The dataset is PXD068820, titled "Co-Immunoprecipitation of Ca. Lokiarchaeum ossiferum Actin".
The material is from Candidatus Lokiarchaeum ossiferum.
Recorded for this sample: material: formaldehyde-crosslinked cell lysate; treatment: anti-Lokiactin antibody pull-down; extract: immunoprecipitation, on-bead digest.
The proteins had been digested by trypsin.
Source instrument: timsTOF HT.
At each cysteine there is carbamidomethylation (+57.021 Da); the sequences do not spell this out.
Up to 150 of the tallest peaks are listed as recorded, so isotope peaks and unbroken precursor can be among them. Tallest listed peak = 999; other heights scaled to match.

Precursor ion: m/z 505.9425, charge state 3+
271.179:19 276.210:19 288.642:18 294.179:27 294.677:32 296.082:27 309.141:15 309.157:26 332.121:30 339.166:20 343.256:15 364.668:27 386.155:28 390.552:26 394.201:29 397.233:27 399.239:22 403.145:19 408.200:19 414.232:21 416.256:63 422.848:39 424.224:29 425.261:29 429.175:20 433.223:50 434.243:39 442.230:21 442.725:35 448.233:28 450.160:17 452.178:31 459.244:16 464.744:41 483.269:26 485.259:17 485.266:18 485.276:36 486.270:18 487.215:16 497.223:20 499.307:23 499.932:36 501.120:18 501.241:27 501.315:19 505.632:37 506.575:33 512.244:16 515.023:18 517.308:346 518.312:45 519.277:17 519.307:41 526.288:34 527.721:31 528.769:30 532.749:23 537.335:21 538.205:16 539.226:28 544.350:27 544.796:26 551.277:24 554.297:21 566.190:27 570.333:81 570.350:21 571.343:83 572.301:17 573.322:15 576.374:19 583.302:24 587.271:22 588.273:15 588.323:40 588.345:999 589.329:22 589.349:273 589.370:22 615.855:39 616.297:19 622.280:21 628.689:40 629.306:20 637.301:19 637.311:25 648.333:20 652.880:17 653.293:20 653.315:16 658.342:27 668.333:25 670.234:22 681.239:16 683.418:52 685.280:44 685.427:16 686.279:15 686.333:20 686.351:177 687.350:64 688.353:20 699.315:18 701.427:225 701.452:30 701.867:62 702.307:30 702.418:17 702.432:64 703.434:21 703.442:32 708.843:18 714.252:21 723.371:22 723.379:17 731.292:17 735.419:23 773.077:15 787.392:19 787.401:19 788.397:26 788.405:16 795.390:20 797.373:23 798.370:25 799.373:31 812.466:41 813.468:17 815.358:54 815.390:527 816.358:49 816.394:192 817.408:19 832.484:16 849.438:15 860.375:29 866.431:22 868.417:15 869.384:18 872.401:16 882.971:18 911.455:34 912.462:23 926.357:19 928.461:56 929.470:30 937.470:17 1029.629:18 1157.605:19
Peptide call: IKGDASNEIATQIR - very high
Chemical formula: C63H110N20O23; Theoretical neutral mass: 1514.8053 Da; Mass error: +0.3 ppm; Matched intensity: 57%; Cleavages seen: 9 of 13; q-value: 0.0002; Protein: Transcription regulator TrmB N-terminal domain-containing protein (NEF87_001274, A0ABY6HQY6); Species: Candidatus Lokiarchaeum; Precursor neutral mass: 1514.806 Da
Fragment assignments:
y2-NH3 271.18
y5²⁺ 294.68
y3-NH3 399.24
b8²⁺ 408.20
b4 414.23
y3 416.26
b9²⁺ 464.74
b5 485.28
y4-H2O 499.31
precursor-H2O³⁺ 499.93
y4 517.31
y4 M+1 518.31
b6-H2O 554.30
y5-H2O 570.33
b6 572.30
y5 588.35
y5 M+1 589.35
y12-NH3²⁺ 629.31
b7-H2O 668.33
y6-H2O 683.42
b7 686.35
b7 M+1 687.35
b7 M+2 688.35
y6 701.43
y13²⁺ 701.87
a8 787.39
b8-H2O 797.37
b8-NH3 798.37
y7-H2O 812.47
y7-H2O M+1 813.47
b8 815.39
b8 M+1 816.39
b9-NH3 911.46
b9-NH3 M+1 912.46
b9 928.46
b9 M+1 929.47